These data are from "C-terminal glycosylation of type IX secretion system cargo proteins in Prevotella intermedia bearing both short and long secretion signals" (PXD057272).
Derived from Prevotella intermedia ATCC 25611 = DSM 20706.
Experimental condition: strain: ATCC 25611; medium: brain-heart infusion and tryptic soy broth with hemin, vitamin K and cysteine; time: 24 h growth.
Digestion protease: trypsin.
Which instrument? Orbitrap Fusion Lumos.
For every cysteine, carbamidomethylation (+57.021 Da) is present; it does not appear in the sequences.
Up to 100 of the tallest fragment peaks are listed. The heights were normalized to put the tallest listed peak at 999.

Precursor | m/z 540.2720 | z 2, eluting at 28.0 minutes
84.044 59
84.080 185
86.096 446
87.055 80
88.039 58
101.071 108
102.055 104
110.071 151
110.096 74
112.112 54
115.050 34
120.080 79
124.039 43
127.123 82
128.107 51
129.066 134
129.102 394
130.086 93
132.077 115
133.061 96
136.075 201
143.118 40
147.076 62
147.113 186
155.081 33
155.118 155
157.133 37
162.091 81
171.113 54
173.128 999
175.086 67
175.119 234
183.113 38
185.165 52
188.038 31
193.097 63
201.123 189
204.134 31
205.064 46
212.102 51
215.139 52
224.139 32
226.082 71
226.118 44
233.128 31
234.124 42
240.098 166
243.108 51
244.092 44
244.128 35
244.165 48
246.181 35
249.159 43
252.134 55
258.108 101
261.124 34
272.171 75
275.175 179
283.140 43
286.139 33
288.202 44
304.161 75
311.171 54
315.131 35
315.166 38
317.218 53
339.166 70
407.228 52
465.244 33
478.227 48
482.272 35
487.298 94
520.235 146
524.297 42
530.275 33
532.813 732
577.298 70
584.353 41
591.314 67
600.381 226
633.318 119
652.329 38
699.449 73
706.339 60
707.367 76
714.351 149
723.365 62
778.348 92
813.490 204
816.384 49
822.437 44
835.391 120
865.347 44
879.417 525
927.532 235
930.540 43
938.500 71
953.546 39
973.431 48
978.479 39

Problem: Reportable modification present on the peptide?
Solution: The answer is no.

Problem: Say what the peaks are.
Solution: 147.113 (y1 +K), 246.181 (y2 +V), 317.218 (y3 +A), 707.367 (y6 +FNE), 879.417 (y8 +GD), 978.479 (y9 +V), 201.123 (b2 +TV), 520.235 (b5 +GDF), 129.102 (y1-18), 130.086 (y1-17), 183.113 (b2-18), 173.128 (a2), 315.131 (internal-NEA), 84.044 (imm E-18), 84.080 (imm K-17), 87.055 (imm N), 88.039 (imm D), 102.055 (imm E), 120.080 (imm F)

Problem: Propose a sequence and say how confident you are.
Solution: TVGDFNEAVK
Confidence: 0.99